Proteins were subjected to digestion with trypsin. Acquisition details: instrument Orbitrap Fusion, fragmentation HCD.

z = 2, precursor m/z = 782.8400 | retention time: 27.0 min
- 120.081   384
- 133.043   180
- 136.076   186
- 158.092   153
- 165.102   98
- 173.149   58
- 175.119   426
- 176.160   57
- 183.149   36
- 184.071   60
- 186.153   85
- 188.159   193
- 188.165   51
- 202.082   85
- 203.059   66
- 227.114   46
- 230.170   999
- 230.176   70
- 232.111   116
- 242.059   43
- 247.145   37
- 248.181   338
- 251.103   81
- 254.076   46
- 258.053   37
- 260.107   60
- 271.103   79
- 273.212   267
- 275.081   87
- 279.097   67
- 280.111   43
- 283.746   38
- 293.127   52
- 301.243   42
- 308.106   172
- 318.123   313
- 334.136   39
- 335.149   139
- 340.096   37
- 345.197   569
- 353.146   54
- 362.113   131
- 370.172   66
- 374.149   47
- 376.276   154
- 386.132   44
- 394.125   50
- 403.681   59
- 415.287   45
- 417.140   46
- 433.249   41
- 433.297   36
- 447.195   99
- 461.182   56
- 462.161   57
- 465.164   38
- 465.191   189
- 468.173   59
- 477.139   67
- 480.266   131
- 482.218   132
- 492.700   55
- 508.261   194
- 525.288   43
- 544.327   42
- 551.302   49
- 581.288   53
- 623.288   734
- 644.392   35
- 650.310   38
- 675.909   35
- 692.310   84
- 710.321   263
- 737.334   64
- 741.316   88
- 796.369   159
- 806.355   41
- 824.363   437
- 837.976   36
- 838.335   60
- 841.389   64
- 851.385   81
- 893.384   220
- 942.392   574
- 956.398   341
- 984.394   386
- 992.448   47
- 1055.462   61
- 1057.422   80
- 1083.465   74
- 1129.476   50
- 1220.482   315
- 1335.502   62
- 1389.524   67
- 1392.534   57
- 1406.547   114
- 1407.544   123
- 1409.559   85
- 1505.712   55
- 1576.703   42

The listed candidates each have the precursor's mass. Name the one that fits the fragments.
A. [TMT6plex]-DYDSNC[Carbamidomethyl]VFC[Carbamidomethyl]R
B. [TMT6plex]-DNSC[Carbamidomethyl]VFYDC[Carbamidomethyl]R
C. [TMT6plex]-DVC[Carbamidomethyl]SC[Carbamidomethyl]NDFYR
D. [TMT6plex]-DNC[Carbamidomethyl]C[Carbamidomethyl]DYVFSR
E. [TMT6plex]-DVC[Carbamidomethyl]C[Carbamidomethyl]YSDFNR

Candidate A. Matches among the b and y ions: 15 for A, 4 for B, 3 for C, 3 for D and 3 for E.

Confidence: very strong, 99%
Fragment matches:
120.081 immonium F
133.043 immonium C(cam)
136.076 immonium Y
158.092 y1-NH3
175.119 y1
184.071 int SN-H2O
202.082 int SN
230.170 whole tag
232.111 int C[Carbamidomethyl]V-CO
247.145 int VF
251.103 int YD-CO
260.107 int C[Carbamidomethyl]V
275.081 int NC[Carbamidomethyl]
279.097 int YD
280.111 int FC[Carbamidomethyl]-CO
308.106 int FC[Carbamidomethyl]
318.123 y2-NH3
335.149 y2
345.197 b1
362.113 int SNC[Carbamidomethyl]
374.149 int NC[Carbamidomethyl]V
461.182 int SNC[Carbamidomethyl]V
465.191 y3-NH3
477.139 int DSNC[Carbamidomethyl]
480.266 a2
482.218 y3
508.261 b2
581.288 y4
623.288 b3
692.310 b4-H2O
710.321 b4
741.316 y5
796.369 a5
806.355 b5-H2O
824.363 b5
838.335 y6-NH3
942.392 y7
956.398 a6
984.394 b6
1055.462 a7
1057.422 y8
1083.465 b7
1220.482 y9